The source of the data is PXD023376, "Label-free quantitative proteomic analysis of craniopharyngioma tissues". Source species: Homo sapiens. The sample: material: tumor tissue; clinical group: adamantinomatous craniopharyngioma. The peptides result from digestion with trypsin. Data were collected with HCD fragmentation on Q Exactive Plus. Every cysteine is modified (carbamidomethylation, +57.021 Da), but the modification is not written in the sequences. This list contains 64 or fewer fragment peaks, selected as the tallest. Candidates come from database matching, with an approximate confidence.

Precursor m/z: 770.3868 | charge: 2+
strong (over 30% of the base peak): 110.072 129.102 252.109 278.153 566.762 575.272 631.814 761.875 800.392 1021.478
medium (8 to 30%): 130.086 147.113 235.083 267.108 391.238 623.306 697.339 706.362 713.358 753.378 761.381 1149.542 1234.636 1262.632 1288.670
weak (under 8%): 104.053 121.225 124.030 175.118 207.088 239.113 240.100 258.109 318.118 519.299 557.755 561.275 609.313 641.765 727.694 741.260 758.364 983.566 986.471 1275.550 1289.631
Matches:
- NHSQRPATEQLMK (secure, 99%)
Modifications: none
Mass error: -2.1 ppm
Bond coverage: 7 of 12
Protein: TRAF2 and NCK-interacting protein kinase (TNIK, Q9UKE5)
Location: 273-285
Organism: Homo sapiens
Precursor neutral mass: 1538.759 Da
Ions assigned: y1 = 147.113, y2 = 278.153, y3 = 391.238, y4 = 519.299, y11 = 1288.670, y12++ = 713.358, b2 = 252.109, b5 = 623.306, b9 = 1021.478, b10 = 1149.542, b10++ = 575.272, b11 = 1262.632, b11++ = 631.814, b12++ = 697.339, y1-H2O = 129.102, y1-NH3 = 130.086, b2-NH3 = 235.083, b10-NH3++ = 566.762, a11 = 1234.636, p-H2O++ = 761.381, p-NH3++ = 761.875, internal EQ-H2O = 240.100, internal EQ = 258.109, imm. M = 104.053, imm. H = 110.072